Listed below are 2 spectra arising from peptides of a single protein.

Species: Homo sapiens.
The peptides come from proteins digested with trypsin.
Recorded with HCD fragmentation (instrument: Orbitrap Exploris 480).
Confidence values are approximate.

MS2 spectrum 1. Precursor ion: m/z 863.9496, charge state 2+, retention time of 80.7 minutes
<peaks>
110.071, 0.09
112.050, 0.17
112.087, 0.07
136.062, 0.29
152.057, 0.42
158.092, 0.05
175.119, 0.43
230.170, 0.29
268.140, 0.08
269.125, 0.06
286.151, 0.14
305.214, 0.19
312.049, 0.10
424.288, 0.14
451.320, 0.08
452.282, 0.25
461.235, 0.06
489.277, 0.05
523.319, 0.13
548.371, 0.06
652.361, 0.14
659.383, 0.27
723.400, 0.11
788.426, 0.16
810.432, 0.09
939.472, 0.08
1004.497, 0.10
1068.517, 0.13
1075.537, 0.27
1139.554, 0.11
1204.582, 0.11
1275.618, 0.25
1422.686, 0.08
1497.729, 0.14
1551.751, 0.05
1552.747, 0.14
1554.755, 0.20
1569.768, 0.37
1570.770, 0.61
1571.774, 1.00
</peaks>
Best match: [TMTpro]-FAEASEEAVSVQR, probability 0.99
Peak labels: y(1) 175.119 | y(6) 659.383 | y(10) 1075.537 | y(12) 1275.618 | b(1) 452.282 | intact tag 305.214 | y(7) 788.426 | b(3) 652.361 | y(2)-NH3 286.151 | a(1) 424.288 | b(7) 1068.517 | b(2) 523.319 | b(4) 723.400 | b(8) 1139.554 | y(11) 1204.582 | y(9) 1004.497 | b(5) 810.432 | b(6) 939.472 | imm. R-NH3 112.087 | y(4) 489.277 | y(1)-NH3 158.092

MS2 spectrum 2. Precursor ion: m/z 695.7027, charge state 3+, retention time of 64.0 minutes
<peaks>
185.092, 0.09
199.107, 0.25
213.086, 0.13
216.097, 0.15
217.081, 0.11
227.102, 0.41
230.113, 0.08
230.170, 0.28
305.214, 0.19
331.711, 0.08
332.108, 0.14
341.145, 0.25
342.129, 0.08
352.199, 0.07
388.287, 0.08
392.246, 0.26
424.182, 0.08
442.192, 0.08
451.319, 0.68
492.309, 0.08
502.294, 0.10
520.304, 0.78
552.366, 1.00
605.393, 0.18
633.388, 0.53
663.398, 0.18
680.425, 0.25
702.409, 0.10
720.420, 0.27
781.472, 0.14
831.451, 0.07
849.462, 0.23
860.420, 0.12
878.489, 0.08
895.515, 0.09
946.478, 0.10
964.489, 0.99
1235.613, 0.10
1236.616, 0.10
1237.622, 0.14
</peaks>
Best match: [TMTpro]-SQISEDPENTQTK[TMTpro], probability 0.99
Peak labels: y(2) 552.366 | b(6) 964.489 | b(2) 520.304 | y(1) 451.319 | b(3) 633.388 | int(PE) 227.102 | b(4) 720.420 | b(1) 392.246 | int(PE-CO) 199.107 | y(3) 680.425 | int(PEN) 341.145 | b(5) 849.462 | intact tag 305.214 | a(3) 605.393 | y(3)-NH3 663.398 | int(NT) 216.097 | y(4) 781.472 | int(SED) 332.108 | int(DP) 213.086 | int(SE) 217.081 | b(6)-H2O 946.478 | b(2)-H2O 502.294 | b(4)-H2O 702.409 | int(DP-CO) 185.092 | y(5) 895.515 | a(2) 492.309 | y(5)-NH3 878.489 | y(3)-H2O^2+ 331.711 | int(TQ) 230.113 | int(PENT) 442.192 | int(EDP) 342.129 | b(5)-H2O 831.451

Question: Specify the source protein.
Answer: CAP-Gly domain-containing linker protein 1 (CLIP1, P30622).

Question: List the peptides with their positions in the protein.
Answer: SQISEDPENTQTK (459-471), FAEASEEAVSVQR (860-872).

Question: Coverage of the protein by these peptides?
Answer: Together they cover 26 out of 1438 residues (2%).